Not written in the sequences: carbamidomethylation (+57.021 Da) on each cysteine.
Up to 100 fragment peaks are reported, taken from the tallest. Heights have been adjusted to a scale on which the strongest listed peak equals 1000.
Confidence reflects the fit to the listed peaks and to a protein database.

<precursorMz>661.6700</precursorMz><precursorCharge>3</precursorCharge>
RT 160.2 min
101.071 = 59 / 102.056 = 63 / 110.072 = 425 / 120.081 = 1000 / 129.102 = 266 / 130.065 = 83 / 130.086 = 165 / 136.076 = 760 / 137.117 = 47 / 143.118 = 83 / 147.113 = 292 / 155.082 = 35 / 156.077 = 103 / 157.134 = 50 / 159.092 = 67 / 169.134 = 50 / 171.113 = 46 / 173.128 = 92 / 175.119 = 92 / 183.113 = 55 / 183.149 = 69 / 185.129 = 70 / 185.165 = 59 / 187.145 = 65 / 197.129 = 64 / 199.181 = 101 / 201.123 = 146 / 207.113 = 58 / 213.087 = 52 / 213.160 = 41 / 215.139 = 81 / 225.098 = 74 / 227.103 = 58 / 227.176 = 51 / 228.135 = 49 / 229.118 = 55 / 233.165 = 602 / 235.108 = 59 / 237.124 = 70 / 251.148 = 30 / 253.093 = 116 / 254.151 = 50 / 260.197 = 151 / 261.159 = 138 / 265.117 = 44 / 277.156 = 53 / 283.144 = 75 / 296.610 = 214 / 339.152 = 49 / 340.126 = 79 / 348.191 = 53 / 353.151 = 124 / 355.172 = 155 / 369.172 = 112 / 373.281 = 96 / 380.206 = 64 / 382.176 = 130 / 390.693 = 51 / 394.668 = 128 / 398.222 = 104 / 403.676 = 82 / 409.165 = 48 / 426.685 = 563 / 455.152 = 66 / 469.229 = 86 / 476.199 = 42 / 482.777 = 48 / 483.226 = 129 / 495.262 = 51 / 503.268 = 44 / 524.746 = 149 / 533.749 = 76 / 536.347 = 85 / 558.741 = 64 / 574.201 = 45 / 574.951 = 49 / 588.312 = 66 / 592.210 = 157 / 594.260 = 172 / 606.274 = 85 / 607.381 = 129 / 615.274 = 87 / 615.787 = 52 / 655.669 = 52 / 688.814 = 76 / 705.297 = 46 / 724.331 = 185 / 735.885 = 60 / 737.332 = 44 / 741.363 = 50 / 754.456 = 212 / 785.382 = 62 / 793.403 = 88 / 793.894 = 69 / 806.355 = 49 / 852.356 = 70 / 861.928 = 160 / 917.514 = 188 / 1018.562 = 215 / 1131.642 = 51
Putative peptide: FIHN[Deamidated]SHDLTYFAYLIK
Match probability: 99%
Formula: C96H135N21O25 | Calculated mass: 1981.9938 Da | Precursor mass error: -2.8 ppm | Matched intensity: 71% | Cleavages seen: 13 of 15 | Protein: TBC1 domain family member 4 (TBC1D4, O60343) | Location: 129-144 | Organism: Homo sapiens | Precursor neutral mass: 1981.988 Da
Labelled peaks: immonium H at 110.072, immonium F at 120.081, y1-H2O at 129.102, y1-NH3 at 130.086, immonium Y at 136.076, y1 at 147.113, y3 2+ at 187.145, LT-H2O internal at 197.129, LI-CO internal at 199.181, DL-CO internal at 201.123, AY-CO internal at 207.113, LT internal at 215.139, SH internal at 225.098, LI internal at 227.176, DL internal at 229.118, a2 at 233.165, AY internal at 235.108, TY-CO internal at 237.124, IH internal at 251.148, HN[Deamidated] internal at 253.093, y2 at 260.197, b2 at 261.159, TY internal at 265.117, YL internal at 277.156, HN[Deamidated]S internal at 340.126, AYL internal at 348.191, b6 2+ at 369.172, y3 at 373.281, b3-H2O at 380.206, YFA internal at 382.176, b3 at 398.222, b7 2+ at 426.685, N[Deamidated]SHD internal at 455.152, b8 2+ at 483.226, FAYL internal at 495.262, b9-H2O 2+ at 524.746, b9 2+ at 533.749, y4 at 536.347, y14 3+ at 574.951, b10-H2O 2+ at 606.274, y5 at 607.381, b10 2+ at 615.274, precursor-H2O 3+ at 655.669, b11 2+ at 688.814, b12 2+ at 724.331, y12 2+ at 735.885, b6 at 737.332, y6 at 754.456, y13 2+ at 793.403, b7 at 852.356, y14 2+ at 861.928, y7 at 917.514, y8 at 1018.562, y9 at 1131.642

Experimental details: Sampled organism(s): Homo sapiens. Sample conditions: material: prostate tissue, formalin-fixed paraffin-embedded; method: Super-SILAC spike-in standard, SAX fractionation, Q Exactive; extract: whole cell protein extract, FASP digest. Enzymatic digestion was performed using trypsin. The peptide ions were fragmented by HCD.